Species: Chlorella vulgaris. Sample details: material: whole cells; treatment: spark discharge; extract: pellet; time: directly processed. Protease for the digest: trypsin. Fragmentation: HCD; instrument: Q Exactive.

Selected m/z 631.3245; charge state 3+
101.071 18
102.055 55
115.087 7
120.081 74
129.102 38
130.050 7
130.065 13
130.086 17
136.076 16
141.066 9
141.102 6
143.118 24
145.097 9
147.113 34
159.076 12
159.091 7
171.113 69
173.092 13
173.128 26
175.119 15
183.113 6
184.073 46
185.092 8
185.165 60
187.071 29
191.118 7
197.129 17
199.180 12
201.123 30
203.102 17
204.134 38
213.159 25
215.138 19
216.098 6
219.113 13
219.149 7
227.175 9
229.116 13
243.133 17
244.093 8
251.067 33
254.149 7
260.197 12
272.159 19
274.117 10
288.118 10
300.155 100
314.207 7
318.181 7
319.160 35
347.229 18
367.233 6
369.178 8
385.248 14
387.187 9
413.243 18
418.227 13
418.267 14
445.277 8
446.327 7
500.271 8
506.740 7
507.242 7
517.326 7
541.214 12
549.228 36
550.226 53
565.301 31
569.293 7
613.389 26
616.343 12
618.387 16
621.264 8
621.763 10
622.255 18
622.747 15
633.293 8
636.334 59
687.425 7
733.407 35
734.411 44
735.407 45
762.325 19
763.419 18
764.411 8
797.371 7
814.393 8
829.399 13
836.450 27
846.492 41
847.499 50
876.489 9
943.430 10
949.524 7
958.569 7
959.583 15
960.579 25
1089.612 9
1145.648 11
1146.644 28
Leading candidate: LVTADQGEELTVAFVDGK
Assignment confidence: 99%
Theoretical neutral mass: 1890.9575 Da; Backbone bonds with an ion: 14 of 17; Source protein: FAS1 domain-containing protein (D9Q98_005864, A0A9D4TXN0); Protein positions: 152-169; Species: Chlorella vulgaris; Precursor neutral mass: 1890.952 Da; Order not shown by the fragments: L1-V2, Q6-E8
Interpreted peaks:
* 120.081 = F immonium
* 185.165 = a2
* 636.334 = y6
* 102.055 = E immonium
* 735.407 = y7
* 129.102 = y1-H2O
* 204.134 = y2
* 319.160 = y3
* 147.113 = y1
* 565.301 = y5
* 836.450 = y8
* 213.159 = b2
* 272.159 = internal VTA
* 101.071 = Q immonium
* 130.086 = y1-NH3
* 385.248 = b4
* 418.227 = y4
* 943.430 = b9
* 288.118 = internal TAD
* 387.187 = internal VTAD
* 500.271 = b5
* 814.393 = b8
* 254.149 = internal VTA-H2O
* 314.207 = b3
* 318.181 = internal VAF
* 797.371 = b8-NH3
* 367.233 = b4-H2O